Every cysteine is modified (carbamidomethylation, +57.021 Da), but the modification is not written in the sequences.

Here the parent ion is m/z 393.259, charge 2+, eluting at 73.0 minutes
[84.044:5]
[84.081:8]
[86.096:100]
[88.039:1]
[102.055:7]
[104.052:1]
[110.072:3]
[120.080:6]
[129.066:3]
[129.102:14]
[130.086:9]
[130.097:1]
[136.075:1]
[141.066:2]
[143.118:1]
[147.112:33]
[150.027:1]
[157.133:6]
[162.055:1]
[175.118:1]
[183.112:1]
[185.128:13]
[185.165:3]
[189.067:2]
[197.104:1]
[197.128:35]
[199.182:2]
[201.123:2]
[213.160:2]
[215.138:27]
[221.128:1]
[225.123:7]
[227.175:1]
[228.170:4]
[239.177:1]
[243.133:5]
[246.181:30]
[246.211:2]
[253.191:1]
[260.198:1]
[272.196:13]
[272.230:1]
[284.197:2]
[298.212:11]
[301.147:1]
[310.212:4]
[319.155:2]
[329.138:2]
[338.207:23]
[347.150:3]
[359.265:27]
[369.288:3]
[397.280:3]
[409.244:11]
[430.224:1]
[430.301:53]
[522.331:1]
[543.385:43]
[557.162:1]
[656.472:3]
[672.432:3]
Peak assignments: y1 +K at 147.112, y2 +V at 246.181, y3 +L at 359.265, y4 +A at 430.301, y5 +L at 543.385, y5++ at 272.196, y6 +L at 656.472, b2 +EL at 243.133, y1-H2O at 129.102, y1-NH3 at 130.086, y2-H2O at 228.170, b2-H2O at 225.123, b3-H2O at 338.207, b4-H2O at 409.244, b5-H2O at 522.331, a1 at 102.055, a2 at 215.138, LA-CO internal at 157.133, LA internal at 185.128, LV-CO internal at 185.165, LL-CO internal at 199.182, LV internal at 213.160, LL internal at 227.175, ALV internal at 284.197, LLA internal at 298.212, LALV internal at 397.280, imm. E-H2O at 84.044, imm. K-NH3 at 84.081, imm. L/I at 86.096
Assignment: ELLALVK
Confidence in the match: 99%
Mods: none
Formula: C37H68N8O10
Calculated monoisotopic mass: 784.5058 Da
Precursor neutral mass: 784.503 Da
Order taken from the database: none

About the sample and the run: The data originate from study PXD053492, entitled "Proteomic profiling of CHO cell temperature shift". The material is from Cricetulus griseus. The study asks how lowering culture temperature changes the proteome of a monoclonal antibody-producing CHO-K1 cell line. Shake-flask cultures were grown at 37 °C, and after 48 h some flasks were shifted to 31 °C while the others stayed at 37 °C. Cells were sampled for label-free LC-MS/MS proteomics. Digestion of the proteins employed trypsin. Precursors were fragmented using HCD; instrument: Orbitrap Eclipse.